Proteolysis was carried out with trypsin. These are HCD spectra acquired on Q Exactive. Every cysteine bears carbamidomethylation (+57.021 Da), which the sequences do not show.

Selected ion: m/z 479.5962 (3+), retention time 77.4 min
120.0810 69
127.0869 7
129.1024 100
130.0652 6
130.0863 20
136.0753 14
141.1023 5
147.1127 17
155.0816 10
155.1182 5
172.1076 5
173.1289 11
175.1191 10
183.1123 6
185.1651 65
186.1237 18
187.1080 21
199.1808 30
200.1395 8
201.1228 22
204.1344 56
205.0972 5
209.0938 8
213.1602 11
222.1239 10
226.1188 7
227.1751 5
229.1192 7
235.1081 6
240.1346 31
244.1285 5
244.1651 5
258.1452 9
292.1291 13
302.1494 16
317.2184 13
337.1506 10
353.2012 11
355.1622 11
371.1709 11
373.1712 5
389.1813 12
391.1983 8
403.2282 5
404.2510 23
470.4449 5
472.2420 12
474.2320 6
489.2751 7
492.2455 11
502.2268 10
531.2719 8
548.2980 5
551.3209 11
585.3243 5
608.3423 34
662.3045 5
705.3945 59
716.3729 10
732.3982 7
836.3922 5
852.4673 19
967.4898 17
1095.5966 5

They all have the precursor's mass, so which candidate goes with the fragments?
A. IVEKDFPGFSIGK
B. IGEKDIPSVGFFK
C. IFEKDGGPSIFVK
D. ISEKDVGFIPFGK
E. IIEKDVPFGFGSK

Answer: A

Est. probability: 99%
Peaks accounted for:
120.0810: imm(F)
127.0869: internal PG-CO
129.1024: y1-H2O
130.0863: y1-NH3
147.1127: y1
155.0816: internal PG
173.1289: internal SI-CO
183.1123: internal SI-H2O
185.1651: a2
186.1237: y2-H2O
187.1080: y2-NH3
201.1228: internal SI
204.1344: y2
205.0972: internal GF
213.1602: b2
229.1192: internal VE
235.1081: internal FS
240.1346: internal EK-H2O
244.1285: internal KD
258.1452: internal EK
292.1291: internal GFS
302.1494: internal FPG
317.2184: y3
353.2012: y7++
355.1622: internal EKD-H2O
373.1712: internal EKD
389.1813: internal PGFS
391.1983: internal KDF
404.2510: y4
472.2420: internal VEKD
548.2980: y10++
551.3209: y5
585.3243: b5
608.3423: y6
705.3945: y7
732.3982: b6
852.4673: y8
967.4898: y9
1095.5966: y10